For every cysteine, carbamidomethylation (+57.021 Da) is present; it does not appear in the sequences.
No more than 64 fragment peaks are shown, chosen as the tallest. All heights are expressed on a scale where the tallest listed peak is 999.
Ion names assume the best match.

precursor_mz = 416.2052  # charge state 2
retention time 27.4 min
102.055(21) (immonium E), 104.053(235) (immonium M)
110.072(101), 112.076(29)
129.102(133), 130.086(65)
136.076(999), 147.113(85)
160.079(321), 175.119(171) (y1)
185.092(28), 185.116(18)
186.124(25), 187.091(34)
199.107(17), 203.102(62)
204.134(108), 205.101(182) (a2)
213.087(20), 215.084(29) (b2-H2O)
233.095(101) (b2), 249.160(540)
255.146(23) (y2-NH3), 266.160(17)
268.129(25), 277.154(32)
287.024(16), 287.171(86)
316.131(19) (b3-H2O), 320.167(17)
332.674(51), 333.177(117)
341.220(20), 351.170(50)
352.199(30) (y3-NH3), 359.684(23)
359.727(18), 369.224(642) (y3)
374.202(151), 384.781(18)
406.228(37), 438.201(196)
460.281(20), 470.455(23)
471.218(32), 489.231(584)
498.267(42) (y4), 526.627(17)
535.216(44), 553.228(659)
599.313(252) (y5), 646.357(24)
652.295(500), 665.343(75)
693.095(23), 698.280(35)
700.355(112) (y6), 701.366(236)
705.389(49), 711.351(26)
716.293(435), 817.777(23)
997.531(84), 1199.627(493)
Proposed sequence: MTTEPPR, probability 0.99
Mods: none; Calculated monoisotopic mass: 830.3956 Da; Mass error: +0.3 ppm; Bonds covered: 5 of 6; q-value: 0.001; Observed mass: 830.396 Da; Order not shown by the fragments: none
Another precursor seems to contribute: LYDSM[Oxidation]GK (2+), giving y1 147.113, y2 204.134, b2 277.154, y3 351.170, y4 438.201, y5 553.228, y6 716.293

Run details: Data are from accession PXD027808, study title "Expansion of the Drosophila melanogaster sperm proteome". The material is from Drosophila melanogaster. Conditions of this sample: strain: w1118; material: sperm from seminal vesicles; time: 7 days old; medium: cornmeal medium. The digesting enzyme was trypsin. Instrument for these spectra: Q Exactive.